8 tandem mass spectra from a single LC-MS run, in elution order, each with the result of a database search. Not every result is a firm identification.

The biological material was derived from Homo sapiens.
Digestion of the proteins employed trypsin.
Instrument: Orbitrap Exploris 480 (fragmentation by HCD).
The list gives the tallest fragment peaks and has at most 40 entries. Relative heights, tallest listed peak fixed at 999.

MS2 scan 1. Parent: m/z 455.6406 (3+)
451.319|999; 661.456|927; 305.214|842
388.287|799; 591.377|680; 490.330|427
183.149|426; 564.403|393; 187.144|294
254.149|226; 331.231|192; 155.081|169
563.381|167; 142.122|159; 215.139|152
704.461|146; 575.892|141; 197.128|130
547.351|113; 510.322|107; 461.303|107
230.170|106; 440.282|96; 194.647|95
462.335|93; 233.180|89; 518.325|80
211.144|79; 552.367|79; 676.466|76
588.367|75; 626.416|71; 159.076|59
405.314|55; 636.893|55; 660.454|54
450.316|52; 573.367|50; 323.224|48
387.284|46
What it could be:
#1 ITGK(+304.21)PIK(+304.21), probability 0.99
Peak assignments:
451.319|999 [y1]; 661.456|927 [y3]; 305.214|842 [tag ion]
388.287|799 [?]; 591.377|680 [internal TGK(+304.21)]; 490.330|427 [internal GK(+304.21)]
183.149|426 [internal PI-CO]; 564.403|393 [y2]; 187.144|294 [a2]
254.149|226 [b3-H2O]; 331.231|192 [y3²⁺]; 155.081|169 [?]
563.381|167 [?]; 142.122|159 [?]; 215.139|152 [b2]
704.461|146 [b4]; 575.892|141 [y5²⁺]; 197.128|130 [b2-H2O]
547.351|113 [?]; 510.322|107 [?]; 461.303|107 [?]
230.170|106 [?]; 440.282|96 [?]; 194.647|95 [?]
462.335|93 [internal GK(+304.21)-CO]; 233.180|89 [?]; 518.325|80 [?]
211.144|79 [internal PI]; 552.367|79 [?]; 676.466|76 [a4]
588.367|75 [?]; 626.416|71 [y6²⁺]; 159.076|59 [internal TG]
405.314|55 [?]; 636.893|55 [?]; 660.454|54 [?]
450.316|52 [?]; 573.367|50 [internal TGK(+304.21)-H2O]; 323.224|48 [?]
387.284|46 [?]

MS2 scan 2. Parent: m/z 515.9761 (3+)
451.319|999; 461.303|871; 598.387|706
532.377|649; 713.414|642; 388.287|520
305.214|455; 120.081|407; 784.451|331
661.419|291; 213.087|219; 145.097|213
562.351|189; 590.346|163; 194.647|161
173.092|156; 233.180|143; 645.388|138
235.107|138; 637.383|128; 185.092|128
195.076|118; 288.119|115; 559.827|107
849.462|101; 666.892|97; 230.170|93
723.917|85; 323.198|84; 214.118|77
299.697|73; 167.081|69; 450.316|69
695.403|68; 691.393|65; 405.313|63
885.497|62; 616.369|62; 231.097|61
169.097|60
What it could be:
#1 VK(+304.21)ETADFK(+304.21), probability 0.99
Peak assignments:
451.319|999 [y1]; 461.303|871 [?]; 598.387|706 [y2]
532.377|649 [b2]; 713.414|642 [y3]; 388.287|520 [?]
305.214|455 [tag ion]; 120.081|407 [immonium F]; 784.451|331 [y4]
661.419|291 [b3]; 213.087|219 [internal ET-H2O]; 145.097|213 [internal TA-CO]
562.351|189 [internal K(+304.21)E]; 590.346|163 [?]; 194.647|161 [?]
173.092|156 [internal TA]; 233.180|143 [?]; 645.388|138 [?]
235.107|138 [?]; 637.383|128 [?]; 185.092|128 [?]
195.076|118 [?]; 288.119|115 [internal TAD]; 559.827|107 [?]
849.462|101 [?]; 666.892|97 [?]; 230.170|93 [?]
723.917|85 [?]; 323.198|84 [?]; 214.118|77 [?]
299.697|73 [y2²⁺]; 167.081|69 [?]; 450.316|69 [?]
695.403|68 [y3-H2O]; 691.393|65 [?]; 405.313|63 [?]
885.497|62 [y5]; 616.369|62 [?]; 231.097|61 [internal ET]
169.097|60 [?]

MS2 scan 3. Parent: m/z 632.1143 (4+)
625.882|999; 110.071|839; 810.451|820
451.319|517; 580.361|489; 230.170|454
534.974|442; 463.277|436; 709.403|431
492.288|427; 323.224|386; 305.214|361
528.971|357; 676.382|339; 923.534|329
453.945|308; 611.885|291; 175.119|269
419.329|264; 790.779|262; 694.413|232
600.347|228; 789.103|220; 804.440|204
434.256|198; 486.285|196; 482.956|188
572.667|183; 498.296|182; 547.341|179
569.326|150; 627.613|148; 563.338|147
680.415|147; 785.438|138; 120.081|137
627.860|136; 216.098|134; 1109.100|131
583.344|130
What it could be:
#1 (+304.21)-ELE(+14.02)QK(+304.21)HSQLTEEK(+304.21), probability 0.45
#2 something unlisted, probability 0.55
Peak assignments:
625.882|999 [b5²⁺]; 110.071|839 [immonium H]; 810.451|820 [y4]
451.319|517 [y1]; 580.361|489 [y2]; 230.170|454 [?]
534.974|442 [b8³⁺]; 463.277|436 [b6³⁺]; 709.403|431 [y3]
492.288|427 [b7³⁺]; 323.224|386 [?]; 305.214|361 [tag ion]
528.971|357 [?]; 676.382|339 [?]; 923.534|329 [y5]
453.945|308 [?]; 611.885|291 [?]; 175.119|269 [?]
419.329|264 [?]; 790.779|262 [?]; 694.413|232 [b6²⁺]
600.347|228 [?]; 789.103|220 [?]; 804.440|204 [?]
434.256|198 [b1]; 486.285|196 [?]; 482.956|188 [?]
572.667|183 [b9³⁺]; 498.296|182 [?]; 547.341|179 [b2]
569.326|150 [?]; 627.613|148 [parent-H2O⁴⁺]; 563.338|147 [y2-NH3]
680.415|147 [?]; 785.438|138 [?]; 120.081|137 [?]
627.860|136 [parent-NH3⁴⁺]; 216.098|134 [internal SQ]; 1109.100|131 [?]
583.344|130 [?]

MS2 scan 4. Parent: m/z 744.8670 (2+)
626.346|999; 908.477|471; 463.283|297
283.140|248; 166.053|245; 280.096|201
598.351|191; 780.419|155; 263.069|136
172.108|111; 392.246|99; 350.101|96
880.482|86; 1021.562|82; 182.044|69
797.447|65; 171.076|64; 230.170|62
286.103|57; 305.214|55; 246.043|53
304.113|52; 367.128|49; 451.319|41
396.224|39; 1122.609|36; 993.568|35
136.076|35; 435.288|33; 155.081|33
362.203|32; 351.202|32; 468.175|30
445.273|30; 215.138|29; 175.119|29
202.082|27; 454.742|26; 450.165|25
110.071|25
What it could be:
#1 (+304.21)-SAYPGQITSNM(+15.99), probability 0.99
Peak assignments:
626.346|999 [b3]; 908.477|471 [b6]; 463.283|297 [b2]
283.140|248 [internal PGQ]; 166.053|245 [y1]; 280.096|201 [y2]
598.351|191 [a3]; 780.419|155 [b5]; 263.069|136 [y2-NH3]
172.108|111 [?]; 392.246|99 [b1]; 350.101|96 [y3-NH3]
880.482|86 [a6]; 1021.562|82 [b7]; 182.044|69 [?]
797.447|65 [?]; 171.076|64 [?]; 230.170|62 [?]
286.103|57 [?]; 305.214|55 [tag ion]; 246.043|53 [?]
304.113|52 [?]; 367.128|49 [y3]; 451.319|41 [?]
396.224|39 [internal PGQI]; 1122.609|36 [b8]; 993.568|35 [a7]
136.076|35 [immonium Y]; 435.288|33 [a2]; 155.081|33 [internal PG]
362.203|32 [?]; 351.202|32 [?]; 468.175|30 [y4]
445.273|30 [b2-H2O]; 215.138|29 [internal IT]; 175.119|29 [?]
202.082|27 [internal SN]; 454.742|26 [?]; 450.165|25 [y4-H2O]
110.071|25 [?]

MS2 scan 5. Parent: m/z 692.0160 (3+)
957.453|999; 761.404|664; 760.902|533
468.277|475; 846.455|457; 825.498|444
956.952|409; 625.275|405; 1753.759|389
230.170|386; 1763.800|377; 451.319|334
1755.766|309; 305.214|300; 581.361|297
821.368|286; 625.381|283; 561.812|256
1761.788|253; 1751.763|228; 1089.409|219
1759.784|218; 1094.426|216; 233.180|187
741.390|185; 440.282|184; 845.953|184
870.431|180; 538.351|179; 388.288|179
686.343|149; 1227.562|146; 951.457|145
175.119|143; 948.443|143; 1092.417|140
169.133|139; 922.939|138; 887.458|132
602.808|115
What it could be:
#1 (+304.21)-YIC(+57.02)ENQDSISSK(+304.21), carrying a sodium ion in place of a proton (+21.982 Da) at an undetermined site, probability 0.90
Peak assignments:
957.453|999 [?]; 761.404|664 [?]; 760.902|533 [?]
468.277|475 [b1]; 846.455|457 [?]; 825.498|444 [y5]
956.952|409 [?]; 625.275|405 [?]; 1753.759|389 [?]
230.170|386 [?]; 1763.800|377 [?]; 451.319|334 [y1]
1755.766|309 [?]; 305.214|300 [tag ion]; 581.361|297 [b2]
821.368|286 [?]; 625.381|283 [y3]; 561.812|256 [?]
1761.788|253 [?]; 1751.763|228 [?]; 1089.409|219 [?]
1759.784|218 [?]; 1094.426|216 [?]; 233.180|187 [?]
741.390|185 [b3]; 440.282|184 [a1]; 845.953|184 [?]
870.431|180 [b4]; 538.351|179 [y2]; 388.288|179 [?]
686.343|149 [parent-NH3³⁺]; 1227.562|146 [?]; 951.457|145 [?]
175.119|143 [?]; 948.443|143 [?]; 1092.417|140 [?]
169.133|139 [?]; 922.939|138 [?]; 887.458|132 [?]
602.808|115 [y8²⁺]

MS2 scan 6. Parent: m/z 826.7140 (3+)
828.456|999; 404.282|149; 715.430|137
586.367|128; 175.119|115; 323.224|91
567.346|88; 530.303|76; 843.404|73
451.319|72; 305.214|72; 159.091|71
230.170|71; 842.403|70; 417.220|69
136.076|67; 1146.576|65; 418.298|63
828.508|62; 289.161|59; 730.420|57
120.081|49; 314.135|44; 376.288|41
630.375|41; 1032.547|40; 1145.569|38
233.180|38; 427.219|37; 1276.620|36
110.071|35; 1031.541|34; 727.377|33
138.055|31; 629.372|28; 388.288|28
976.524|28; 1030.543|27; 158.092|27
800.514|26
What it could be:
#1 (+304.21)-VYC(+57.02)DM(+15.99)NTEN(+0.98)GGWTVIQNR, probability 0.90
Peak assignments:
828.456|999 [?]; 404.282|149 [b1]; 715.430|137 [?]
586.367|128 [?]; 175.119|115 [y1]; 323.224|91 [?]
567.346|88 [b2]; 530.303|76 [y4]; 843.404|73 [b4 M+1]
451.319|72 [?]; 305.214|72 [tag ion]; 159.091|71 [immonium W]
230.170|71 [?]; 842.403|70 [b4]; 417.220|69 [y3]
136.076|67 [immonium Y]; 1146.576|65 [?]; 418.298|63 [?]
828.508|62 [?]; 289.161|59 [y2]; 730.420|57 [y6]
120.081|49 [?]; 314.135|44 [?]; 376.288|41 [a1]
630.375|41 [?]; 1032.547|40 [y9 M+2]; 1145.569|38 [y10]
233.180|38 [?]; 427.219|37 [?]; 1276.620|36 [?]
110.071|35 [?]; 1031.541|34 [y9 M+1]; 727.377|33 [b3]
138.055|31 [?]; 629.372|28 [y5]; 388.288|28 [?]
976.524|28 [?]; 1030.543|27 [y9]; 158.092|27 [y1-NH3]
800.514|26 [?]

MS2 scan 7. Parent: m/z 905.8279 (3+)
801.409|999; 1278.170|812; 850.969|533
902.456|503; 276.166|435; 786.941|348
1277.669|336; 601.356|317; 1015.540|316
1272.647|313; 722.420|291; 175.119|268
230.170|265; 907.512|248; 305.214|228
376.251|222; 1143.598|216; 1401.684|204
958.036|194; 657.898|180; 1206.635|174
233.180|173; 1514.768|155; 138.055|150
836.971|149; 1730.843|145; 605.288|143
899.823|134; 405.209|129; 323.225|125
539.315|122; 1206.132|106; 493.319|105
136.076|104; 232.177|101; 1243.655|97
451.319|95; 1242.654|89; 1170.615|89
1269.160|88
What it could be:
#1 (+304.21)-AYK(+304.21)SE(+14.02)LEEQLTPVAEETR, probability 0.80
#2 something unlisted, probability 0.20
Peak assignments:
801.409|999 [y7]; 1278.170|812 [?]; 850.969|533 [b9²⁺]
902.456|503 [y8]; 276.166|435 [y2]; 786.941|348 [b8²⁺]
1277.669|336 [?]; 601.356|317 [b5²⁺]; 1015.540|316 [y9]
1272.647|313 [y11]; 722.420|291 [b7²⁺]; 175.119|268 [y1]
230.170|265 [?]; 907.512|248 [b10²⁺]; 305.214|228 [tag ion]
376.251|222 [b1]; 1143.598|216 [y10]; 1401.684|204 [y12]
958.036|194 [b11²⁺]; 657.898|180 [b6²⁺]; 1206.635|174 [?]
233.180|173 [?]; 1514.768|155 [y13]; 138.055|150 [?]
836.971|149 [?]; 1730.843|145 [?]; 605.288|143 [y5]
899.823|134 [parent-H2O³⁺]; 405.209|129 [y3]; 323.225|125 [?]
539.315|122 [b2]; 1206.132|106 [?]; 493.319|105 [?]
136.076|104 [immonium Y]; 232.177|101 [?]; 1243.655|97 [?]
451.319|95 [?]; 1242.654|89 [?]; 1170.615|89 [y17²⁺]
1269.160|88 [?]

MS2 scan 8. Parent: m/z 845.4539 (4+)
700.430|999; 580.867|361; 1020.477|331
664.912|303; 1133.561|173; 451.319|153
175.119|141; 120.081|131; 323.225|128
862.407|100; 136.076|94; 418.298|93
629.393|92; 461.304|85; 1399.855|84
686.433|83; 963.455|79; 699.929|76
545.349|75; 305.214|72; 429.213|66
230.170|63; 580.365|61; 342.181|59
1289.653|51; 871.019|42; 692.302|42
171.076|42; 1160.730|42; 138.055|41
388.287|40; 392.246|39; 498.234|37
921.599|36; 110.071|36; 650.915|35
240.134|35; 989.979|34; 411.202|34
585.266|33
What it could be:
#1 (+304.21)-SPK(+304.21)PAAPAAPPFSSSSGVLGTGLC(+57.02)ELDR via the M+1 peak, probability 0.99
Peak assignments:
700.430|999 [b9²⁺]; 580.867|361 [b6²⁺]; 1020.477|331 [y9]
664.912|303 [b8²⁺]; 1133.561|173 [y10]; 451.319|153 [?]
175.119|141 [y1]; 120.081|131 [immonium F]; 323.225|128 [?]
862.407|100 [y7]; 136.076|94 [?]; 418.298|93 [?]
629.393|92 [b7²⁺]; 461.304|85 [b3²⁺]; 1399.855|84 [b9]
686.433|83 [?]; 963.455|79 [y8]; 699.929|76 [?]
545.349|75 [b5²⁺]; 305.214|72 [tag ion]; 429.213|66 [internal PPFS]
230.170|63 [?]; 580.365|61 [?]; 342.181|59 [internal PPF]
1289.653|51 [y12]; 871.019|42 [b12²⁺]; 692.302|42 [y5]
171.076|42 [?]; 1160.730|42 [b6]; 138.055|41 [?]
388.287|40 [?]; 392.246|39 [b1]; 498.234|37 [?]
921.599|36 [b3]; 110.071|36 [?]; 650.915|35 [?]
240.134|35 [internal PAA]; 989.979|34 [y19²⁺]; 411.202|34 [?]
585.266|33 [?]